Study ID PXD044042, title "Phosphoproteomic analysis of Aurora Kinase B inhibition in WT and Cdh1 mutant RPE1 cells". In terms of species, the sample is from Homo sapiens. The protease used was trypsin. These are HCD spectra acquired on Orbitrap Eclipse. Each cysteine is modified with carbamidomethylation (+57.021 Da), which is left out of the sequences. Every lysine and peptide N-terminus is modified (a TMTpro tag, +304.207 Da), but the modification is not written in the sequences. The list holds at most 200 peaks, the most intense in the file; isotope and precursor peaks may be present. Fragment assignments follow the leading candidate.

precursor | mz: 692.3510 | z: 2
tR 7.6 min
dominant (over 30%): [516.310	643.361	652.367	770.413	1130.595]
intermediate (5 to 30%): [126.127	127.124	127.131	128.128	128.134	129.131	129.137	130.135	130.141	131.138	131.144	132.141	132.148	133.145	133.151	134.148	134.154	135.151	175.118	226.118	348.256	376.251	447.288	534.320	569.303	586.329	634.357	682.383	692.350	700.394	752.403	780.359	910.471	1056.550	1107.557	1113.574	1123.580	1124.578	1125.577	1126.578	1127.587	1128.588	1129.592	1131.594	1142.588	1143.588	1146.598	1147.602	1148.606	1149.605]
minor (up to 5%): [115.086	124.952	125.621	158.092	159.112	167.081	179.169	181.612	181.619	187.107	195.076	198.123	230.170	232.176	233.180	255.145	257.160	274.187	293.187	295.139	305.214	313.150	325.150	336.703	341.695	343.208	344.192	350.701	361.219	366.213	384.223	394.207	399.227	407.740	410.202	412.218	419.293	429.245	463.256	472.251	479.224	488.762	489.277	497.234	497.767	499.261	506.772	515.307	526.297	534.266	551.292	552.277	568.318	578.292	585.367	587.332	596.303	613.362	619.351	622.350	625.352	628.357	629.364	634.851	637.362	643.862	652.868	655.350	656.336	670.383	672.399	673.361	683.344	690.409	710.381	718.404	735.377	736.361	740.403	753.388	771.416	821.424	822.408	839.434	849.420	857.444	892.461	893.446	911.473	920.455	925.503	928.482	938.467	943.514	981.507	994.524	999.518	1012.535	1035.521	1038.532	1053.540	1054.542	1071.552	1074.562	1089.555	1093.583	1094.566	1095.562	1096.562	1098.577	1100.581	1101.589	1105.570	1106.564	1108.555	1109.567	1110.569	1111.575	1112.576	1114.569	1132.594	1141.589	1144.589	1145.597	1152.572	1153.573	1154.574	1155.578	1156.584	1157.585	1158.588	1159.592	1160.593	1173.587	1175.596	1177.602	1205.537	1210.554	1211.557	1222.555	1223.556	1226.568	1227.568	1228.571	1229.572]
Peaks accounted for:
reporter: 126.127
reporter: 127.124
reporter: 127.131
reporter: 128.128
reporter: 128.134
reporter: 129.131
reporter: 129.137
reporter: 130.135
reporter: 130.141
reporter: 131.138
reporter: 131.144
reporter: 132.141
reporter: 132.148
reporter: 133.145
reporter: 133.151
reporter: 134.148
reporter: 134.154
reporter: 135.151
y1-NH3: 158.092
int. SV-CO: 159.112
y1: 175.118
int. SV: 187.107
int. PQ-CO: 198.123
int. PQ: 226.118
y2-NH3: 257.160
y2: 274.187
int. SPQ-H2O: 295.139
whole tag: 305.214
int. SPQ: 313.150
y3-H2O: 343.208
y3-NH3: 344.192
a1: 348.256
y3: 361.219
b1: 376.251
int. PSPQ: 410.202
int. PQSV: 412.218
a2: 419.293
b2: 447.288
y4-NH3: 472.251
y4: 489.277
int. PSPQS: 497.234
b3-H3PO4: 516.310
y5-H2O: 568.318
y5-NH3: 569.303
y5: 586.329
y5 13C: 587.332
int. PSPQSV: 596.303
b4-H3PO4: 613.362
p-H3PO4^2: 643.361
p-H3PO4^2 13C: 643.862
y6-H2O: 655.350
y6-NH3: 656.336
y6: 673.361
p-H2O^2: 683.344
p^2: 692.350
b5-H3PO4: 700.394
y7-H2O: 752.403
y7-NH3: 753.388
y7: 770.413
y7 13C: 771.416
b5-H2O: 780.359
y8-H3PO4: 839.434
y9-H3PO4: 910.471
y9-H3PO4 13C: 911.473
b7-H3PO4: 925.503
b8-H3PO4: 1012.535
Likeliest peptide: AAS(ph)PSPQSVR
Probability correct: 99%
Modifications: phosphorylation on S3
Molecular formula: C49[13C]7H96N15[15N]2O21P
Calculated mass: 1382.6880 Da
Precursor error: -0.4 ppm
Intensity explained: 55%
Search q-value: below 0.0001
Protein match: Serine/arginine repetitive matrix protein 1 (SRRM1, Q8IYB3)
Species: Homo sapiens
Residues the ladder does not order: none